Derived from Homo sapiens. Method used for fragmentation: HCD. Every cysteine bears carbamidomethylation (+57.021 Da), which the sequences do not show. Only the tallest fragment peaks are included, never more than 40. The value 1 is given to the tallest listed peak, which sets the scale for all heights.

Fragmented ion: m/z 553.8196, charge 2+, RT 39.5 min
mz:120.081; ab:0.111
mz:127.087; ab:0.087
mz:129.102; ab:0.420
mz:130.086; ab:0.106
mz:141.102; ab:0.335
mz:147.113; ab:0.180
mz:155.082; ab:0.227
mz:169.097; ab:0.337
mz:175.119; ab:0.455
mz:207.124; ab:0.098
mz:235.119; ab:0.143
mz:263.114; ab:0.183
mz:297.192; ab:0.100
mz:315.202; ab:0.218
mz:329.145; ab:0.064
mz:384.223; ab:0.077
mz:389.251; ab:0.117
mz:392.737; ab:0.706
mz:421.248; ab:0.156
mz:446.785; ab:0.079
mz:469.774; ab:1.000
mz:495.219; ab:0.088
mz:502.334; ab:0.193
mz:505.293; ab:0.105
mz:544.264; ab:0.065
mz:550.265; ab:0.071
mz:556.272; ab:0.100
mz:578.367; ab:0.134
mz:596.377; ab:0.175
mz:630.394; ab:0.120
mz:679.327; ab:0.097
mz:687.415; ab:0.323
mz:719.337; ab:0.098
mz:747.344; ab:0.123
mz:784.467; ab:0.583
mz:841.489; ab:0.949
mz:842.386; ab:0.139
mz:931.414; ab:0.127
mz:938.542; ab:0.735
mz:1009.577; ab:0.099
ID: PAPGPGQLTLR
Assignment confidence: 0.99
Molecular formula: C49H83N15O14
Calculated mass: 1105.6244 Da
Mass error: +0.2 ppm
Bonds covered: 9 of 10
Taxon: Homo sapiens
Order not fixed by the main ion series: T9-L10
What each peak is:
* 175.119 = y1
* 389.251 = y3
* 502.334 = y4
* 630.394 = y5
* 687.415 = y6
* 784.467 = y7
* 392.737 = y7 2+
* 841.489 = y8
* 421.248 = y8 2+
* 938.542 = y9
* 469.774 = y9 2+
* 1009.577 = y10
* 505.293 = y10 2+
* 169.097 = b2
* 384.223 = y7-NH3 2+
* 141.102 = a2
* 127.087 = int. PG-CO
* 155.082 = int. PG